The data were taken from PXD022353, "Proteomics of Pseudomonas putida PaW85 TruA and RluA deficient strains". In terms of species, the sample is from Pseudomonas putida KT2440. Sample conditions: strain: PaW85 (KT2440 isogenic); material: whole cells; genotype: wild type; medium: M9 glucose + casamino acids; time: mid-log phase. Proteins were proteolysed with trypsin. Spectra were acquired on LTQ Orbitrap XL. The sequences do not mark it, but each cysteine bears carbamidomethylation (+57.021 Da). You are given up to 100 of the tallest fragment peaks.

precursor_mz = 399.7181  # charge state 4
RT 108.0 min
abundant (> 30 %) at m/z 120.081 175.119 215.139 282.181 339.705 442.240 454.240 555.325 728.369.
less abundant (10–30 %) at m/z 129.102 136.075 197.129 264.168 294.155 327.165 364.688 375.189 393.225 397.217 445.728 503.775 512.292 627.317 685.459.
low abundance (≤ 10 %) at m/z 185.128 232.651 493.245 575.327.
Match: GRVELAELTDSHIR - good, 90%
Mods: none; Molecular formula: C67H114N22O23; Intensity explained: 35%; Precursor neutral mass: 1594.843 Da
Marked peaks:
- 175.119: y1
- 364.688: y6(2+)
- 442.240: b4
- 512.292: y4
- 555.325: b5
- 627.317: y5
- 728.369: y6